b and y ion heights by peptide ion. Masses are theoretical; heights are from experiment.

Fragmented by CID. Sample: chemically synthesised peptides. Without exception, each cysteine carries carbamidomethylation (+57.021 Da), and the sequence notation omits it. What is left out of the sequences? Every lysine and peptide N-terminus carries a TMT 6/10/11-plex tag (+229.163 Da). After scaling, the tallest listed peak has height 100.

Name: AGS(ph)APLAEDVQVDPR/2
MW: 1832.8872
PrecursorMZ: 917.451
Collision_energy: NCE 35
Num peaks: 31
272.1717 58 y2
301.2073 4 b1
358.2288 3 b2
387.1987 2 y3
414.7141 1 y7^2
486.2671 2 y4
514.7540 2 y9^2
525.2272 1 b3
571.2960 2 y10^2
596.2643 2 b4
614.3256 3 y5
619.8224 5 y11^2
655.3409 1 y12^2
713.3940 24 y6
767.3509 2 y14^2
806.4011 5 b6
828.4210 8 y7
877.4382 39 b7
957.4636 5 y8
1006.4808 7 b8
1028.5007 6 y9
1121.5077 19 b9
1141.5848 1 y10
1220.5762 5 b10
1238.6376 19 y11
1309.6747 21 y12
1348.6348 3 b11
1447.7031 8 b12
1476.6730 3 y13
1562.7301 100 b13
1659.7828 2 b14

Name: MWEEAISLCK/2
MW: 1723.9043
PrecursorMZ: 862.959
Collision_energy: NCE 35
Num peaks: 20
361.2107 28 b1
376.2757 26 y1
460.7755 1 y6^2
536.3064 38 y2
547.2900 22 b2
589.8181 1 y8^2
649.3904 42 y3
676.3326 48 b3
682.8577 3 y9^2
736.4225 100 y4
805.3752 67 b4
876.4123 57 b5
920.5436 52 y6
989.4964 70 b6
1049.5863 44 y7
1076.5284 22 b7
1178.6288 29 y8
1189.6124 7 b8
1349.6431 9 b9
1364.7081 39 y9

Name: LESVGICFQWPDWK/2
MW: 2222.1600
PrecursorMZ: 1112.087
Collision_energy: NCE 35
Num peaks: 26
343.2543 5 b1
376.2757 10 y1
472.2969 18 b2
559.3289 19 b3
562.3550 100 y2
658.3973 20 b4
677.3820 4 y3
715.4188 35 b5
774.4348 77 y4
828.5028 31 b6
960.5141 38 y5
988.5335 18 b7
1088.5726 7 y6
1135.6019 12 b8
1235.6411 18 y7
1263.6605 53 b9
1395.6718 27 y8
1449.7397 40 b10
1508.7557 5 y9
1546.7926 1 b11
1565.7772 26 y10
1661.8195 46 b12
1664.8457 6 y11
1751.8777 8 y12
1847.8988 3 b13
1880.9203 4 y13

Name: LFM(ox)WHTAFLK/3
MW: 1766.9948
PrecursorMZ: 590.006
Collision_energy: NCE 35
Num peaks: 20
343.2543 7 b1
376.2757 62 y1
404.7601 2 y5^2
473.2896 8 y6^2
480.7518 65 b5^2
489.3598 70 y2
490.3227 30 b2
531.2756 100 b6^2
566.7942 63 b7^2
636.4282 100 y3
637.3581 45 b3
639.8469 4 y8^2
640.3284 58 b8^2
696.8704 26 b9^2
707.4653 93 y4
713.3812 2 y9^2
808.5130 84 y5
823.4374 29 b4
945.5719 2 y6
960.4963 5 b5